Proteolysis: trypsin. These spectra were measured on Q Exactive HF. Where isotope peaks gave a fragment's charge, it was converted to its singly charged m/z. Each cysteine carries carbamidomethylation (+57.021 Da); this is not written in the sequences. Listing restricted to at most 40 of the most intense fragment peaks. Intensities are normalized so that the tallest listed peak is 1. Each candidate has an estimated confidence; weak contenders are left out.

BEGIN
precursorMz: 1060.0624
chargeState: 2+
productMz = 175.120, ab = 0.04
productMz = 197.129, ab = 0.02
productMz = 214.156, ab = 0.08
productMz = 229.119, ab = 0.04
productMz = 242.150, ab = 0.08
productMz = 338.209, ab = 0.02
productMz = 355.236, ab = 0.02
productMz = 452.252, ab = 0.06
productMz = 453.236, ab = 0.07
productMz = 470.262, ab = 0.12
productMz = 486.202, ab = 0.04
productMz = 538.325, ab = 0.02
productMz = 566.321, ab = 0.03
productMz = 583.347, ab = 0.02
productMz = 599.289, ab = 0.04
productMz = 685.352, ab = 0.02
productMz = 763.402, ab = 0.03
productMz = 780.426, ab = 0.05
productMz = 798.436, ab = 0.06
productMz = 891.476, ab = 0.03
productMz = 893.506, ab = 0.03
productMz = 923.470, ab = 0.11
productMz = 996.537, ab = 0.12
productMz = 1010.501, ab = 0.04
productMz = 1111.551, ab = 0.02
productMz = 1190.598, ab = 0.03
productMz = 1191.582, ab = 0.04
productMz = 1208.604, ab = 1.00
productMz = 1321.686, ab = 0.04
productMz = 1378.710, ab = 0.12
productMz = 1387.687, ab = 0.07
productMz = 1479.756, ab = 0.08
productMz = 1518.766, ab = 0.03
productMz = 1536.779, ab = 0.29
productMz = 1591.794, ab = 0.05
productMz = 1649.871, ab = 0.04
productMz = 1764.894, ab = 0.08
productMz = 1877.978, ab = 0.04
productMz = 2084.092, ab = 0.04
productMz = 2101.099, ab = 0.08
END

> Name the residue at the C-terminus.
Residue: arginine (R).

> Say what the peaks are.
[(175.120, "y1"), (923.470, "y8"), (1010.501, "y9"), (1111.551, "y10"), (1208.604, "y11"), (1321.686, "y12"), (1378.710, "y13"), (1479.756, "y14"), (1536.779, "y15"), (1649.871, "y16"), (1764.894, "y17"), (1877.978, "y18"), (242.150, "b2"), (355.236, "b3"), (470.262, "b4"), (583.347, "b5"), (798.436, "b8"), (1190.598, "y11-H2O"), (1191.582, "y11-NH3"), (1518.766, "y15-H2O"), (338.209, "b3-NH3"), (452.252, "b4-H2O"), (453.236, "b4-NH3"), (566.321, "b5-NH3"), (780.426, "b8-H2O"), (893.506, "b9-H2O"), (214.156, "a2"), (229.119, "int. ID")]

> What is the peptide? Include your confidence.
- QIIDIGTGIPTSPNTHEVAR: 0.99

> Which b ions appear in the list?
b2, b3, b4, b5 and b8.